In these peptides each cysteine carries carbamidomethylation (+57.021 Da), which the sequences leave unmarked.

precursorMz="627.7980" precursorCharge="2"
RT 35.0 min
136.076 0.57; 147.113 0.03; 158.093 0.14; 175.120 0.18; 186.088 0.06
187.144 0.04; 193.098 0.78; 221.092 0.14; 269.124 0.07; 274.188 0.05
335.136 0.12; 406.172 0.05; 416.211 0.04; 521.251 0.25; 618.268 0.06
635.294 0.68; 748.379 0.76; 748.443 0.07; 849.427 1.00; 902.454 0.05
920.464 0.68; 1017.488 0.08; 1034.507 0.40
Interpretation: GYNATLNCSVR (0.99)
Elemental formula: C51H83N17O18S
Theoretical neutral mass: 1253.5823 Da
Mass error: -0.7 ppm
Intensity explained: 97%
From protein: Myosin-binding protein C, slow-type (Mybpc1, A0A571BEN1)
Location: 1030-1040
Organism: Mus musculus
Specificity: one end was not made by the enzyme
Stretches of unproven order: G1-Y2, C8-S9
Fragment ions: 849.427 is y7+ | 193.098 is a2+ | 748.379 is y6+ | 920.464 is y8+ | 635.294 is y5+ | 136.076 is imm Y | 1034.507 is y9+ | 521.251 is y4+ | 175.120 is y1+ | 221.092 is b2+ | 158.093 is y1-NH3+ | 335.136 is b3+ | 1017.488 is y9-NH3+ | 618.268 is y5-NH3+ | 186.088 is internal NA | 406.172 is b4+ | 274.188 is y2+ | 902.454 is y8-H2O+ | 416.211 is y7-H2O++

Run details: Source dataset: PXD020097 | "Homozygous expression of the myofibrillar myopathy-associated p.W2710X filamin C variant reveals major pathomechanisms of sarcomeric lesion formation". The biological source of the sample is Mus musculus. Experimental condition: material: soleus muscle fiber sarcoplasm, laser-microdissected; extract: tryptic digest. The proteins were cleaved with trypsin. Acquisition instrument: Q Exactive.